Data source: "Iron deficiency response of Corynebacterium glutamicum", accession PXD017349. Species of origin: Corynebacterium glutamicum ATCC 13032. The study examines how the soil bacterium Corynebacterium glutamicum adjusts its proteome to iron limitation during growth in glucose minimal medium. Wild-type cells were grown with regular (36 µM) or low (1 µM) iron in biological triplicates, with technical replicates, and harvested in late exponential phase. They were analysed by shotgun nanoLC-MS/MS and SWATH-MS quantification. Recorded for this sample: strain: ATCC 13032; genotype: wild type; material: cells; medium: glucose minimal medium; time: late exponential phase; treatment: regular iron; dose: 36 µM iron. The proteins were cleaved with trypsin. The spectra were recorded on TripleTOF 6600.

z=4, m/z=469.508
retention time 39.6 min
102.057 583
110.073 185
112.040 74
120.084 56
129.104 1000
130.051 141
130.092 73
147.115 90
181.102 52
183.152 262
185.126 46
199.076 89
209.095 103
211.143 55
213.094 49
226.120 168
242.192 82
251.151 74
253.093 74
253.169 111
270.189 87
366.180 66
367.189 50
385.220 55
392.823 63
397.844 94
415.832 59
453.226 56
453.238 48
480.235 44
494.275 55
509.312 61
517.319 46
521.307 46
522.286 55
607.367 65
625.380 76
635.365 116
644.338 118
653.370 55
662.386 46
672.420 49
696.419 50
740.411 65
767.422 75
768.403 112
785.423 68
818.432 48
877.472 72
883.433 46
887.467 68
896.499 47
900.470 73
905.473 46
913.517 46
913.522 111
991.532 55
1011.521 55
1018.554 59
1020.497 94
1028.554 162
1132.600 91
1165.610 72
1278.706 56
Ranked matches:
1) (+42.01)-SEPIKLHDLRPAAGSNK - 0.90
Theoretical neutral mass: 1874.0010 Da | Bonds covered: 7 of 16 | From protein: Large ribosomal subunit protein uL15 (rplO, P0C544) | Location: 2-18 | Taxon: Corynebacterium glutamicum | Precursor neutral mass: 1874.003 Da | Residues whose order the peaks leave open: E2-K5, L9-R10, P11-N16
Fragment ions: 102.057: a1 | 110.073: immonium H | 129.104: y1-H2O | 130.051: b1 | 147.115: y1 | 366.180: internal LHD | 385.220: internal DLR | 494.275: internal KLHD | 644.338: y7 | 896.499: y9-NH3 | 913.522: y9 | 1011.521: y10-NH3 | 1028.554: y10 | 1165.610: y11 | 1278.706: y12